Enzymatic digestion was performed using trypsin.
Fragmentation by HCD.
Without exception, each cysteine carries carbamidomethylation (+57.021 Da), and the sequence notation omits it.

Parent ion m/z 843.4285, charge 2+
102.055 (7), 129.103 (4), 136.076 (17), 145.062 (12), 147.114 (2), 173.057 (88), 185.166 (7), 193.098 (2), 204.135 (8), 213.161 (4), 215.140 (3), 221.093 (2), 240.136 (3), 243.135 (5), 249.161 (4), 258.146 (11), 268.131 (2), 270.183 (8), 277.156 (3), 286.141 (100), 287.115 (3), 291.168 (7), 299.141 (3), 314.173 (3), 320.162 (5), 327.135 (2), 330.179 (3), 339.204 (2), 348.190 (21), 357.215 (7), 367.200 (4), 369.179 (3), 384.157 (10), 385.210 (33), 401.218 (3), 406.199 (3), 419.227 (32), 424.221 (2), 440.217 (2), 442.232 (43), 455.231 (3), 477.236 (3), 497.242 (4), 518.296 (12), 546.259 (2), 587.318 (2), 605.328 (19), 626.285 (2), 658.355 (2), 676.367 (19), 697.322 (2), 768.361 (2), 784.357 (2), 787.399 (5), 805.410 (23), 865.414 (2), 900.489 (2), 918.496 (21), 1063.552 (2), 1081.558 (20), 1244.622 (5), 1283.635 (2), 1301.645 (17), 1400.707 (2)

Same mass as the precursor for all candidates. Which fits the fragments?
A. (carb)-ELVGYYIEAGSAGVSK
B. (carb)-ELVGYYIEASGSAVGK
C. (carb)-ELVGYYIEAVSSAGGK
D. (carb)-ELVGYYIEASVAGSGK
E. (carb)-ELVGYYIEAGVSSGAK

The answer is D. Looking at matched b and y ions, we get 14 for A, 16 for B, 16 for C, 19 for D and 14 for E.

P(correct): 0.99
Annotation: 102.06 is imm(E), 129.10 is y1-H2O, 136.08 is imm(Y), 145.06 is a1, 147.11 is y1, 173.06 is b1, 185.17 is LV-CO internal, 193.10 is GY-CO internal, 204.14 is y2, 213.16 is LV internal, 215.14 is IE-CO internal, 221.09 is GY internal, 243.14 is IE internal, 249.16 is YI-CO internal, 258.15 is a2, 268.13 is b2-H2O, 270.18 is LVG internal, 277.16 is YI internal, 286.14 is b2, 291.17 is y3, 299.14 is YY-CO internal, 314.17 is IEA internal, 320.16 is VGY internal, 327.14 is YY internal, 330.18 is y4-H2O, 348.19 is y4, 357.22 is a3, 367.20 is b3-H2O, 384.16 is GYY internal, 385.21 is b3, 401.22 is y5-H2O, 406.20 is YIE internal, 419.23 is y5, 424.22 is b4-H2O, 440.22 is YYI internal, 442.23 is b4, 477.24 is YIEA internal, 497.24 is GYYI internal, 518.30 is y6, 587.32 is y7-H2O, 605.33 is y7, 658.36 is y8-H2O, 676.37 is y8, 768.36 is b6, 787.40 is y9-H2O, 805.41 is y9, 900.49 is y10-H2O, 918.50 is y10, 1063.55 is y11-H2O, 1081.56 is y11, 1244.62 is y12, 1283.64 is y13-H2O, 1301.65 is y13, 1400.71 is y14